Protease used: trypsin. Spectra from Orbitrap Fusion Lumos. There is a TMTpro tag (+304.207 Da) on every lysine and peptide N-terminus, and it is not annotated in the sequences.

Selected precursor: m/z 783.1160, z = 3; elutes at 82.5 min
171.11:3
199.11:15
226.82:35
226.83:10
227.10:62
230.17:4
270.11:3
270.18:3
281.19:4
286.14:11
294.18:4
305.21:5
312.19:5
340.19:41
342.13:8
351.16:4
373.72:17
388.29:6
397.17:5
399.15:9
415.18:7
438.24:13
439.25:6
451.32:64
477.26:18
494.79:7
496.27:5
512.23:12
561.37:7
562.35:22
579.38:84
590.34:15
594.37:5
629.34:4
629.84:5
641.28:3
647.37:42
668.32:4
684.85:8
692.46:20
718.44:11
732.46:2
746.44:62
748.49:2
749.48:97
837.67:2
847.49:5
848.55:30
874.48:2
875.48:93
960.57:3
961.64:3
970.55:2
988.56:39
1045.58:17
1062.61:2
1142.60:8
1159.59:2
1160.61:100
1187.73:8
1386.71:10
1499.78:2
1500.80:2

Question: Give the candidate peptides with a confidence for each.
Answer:
  GDLGVEIGDPELVGIQK, firm

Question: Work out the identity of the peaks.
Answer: 1160.61 -> b9, 749.48 -> y4, 875.48 -> b6, 579.38 -> y2, 451.32 -> y1, 227.10 -> int PE, 746.44 -> b5, 647.37 -> b4, 340.19 -> int PEL, 988.56 -> b7, 848.55 -> y5, 562.35 -> a3, 692.46 -> y3, 477.26 -> b2, 1045.58 -> b8, 199.11 -> int PE-CO, 590.34 -> b3, 286.14 -> int DLG, 718.44 -> a5, 1386.71 -> b11, 399.15 -> int GDPE, 342.13 -> int DPE, 1187.73 -> y8, 1142.60 -> b9-H2O, 561.37 -> y2-H2O, 415.18 -> int EIGD, 439.25 -> int PELV, 305.21 -> whole tag, 496.27 -> int PELVG, 847.49 -> a6, 594.37 -> y8++, 171.11 -> int LG, 270.11 -> int GDP, 961.64 -> y6, 960.57 -> a7, 270.18 -> int LGV, 732.46 -> y4-NH3, 1499.78 -> b12, 970.55 -> b7-H2O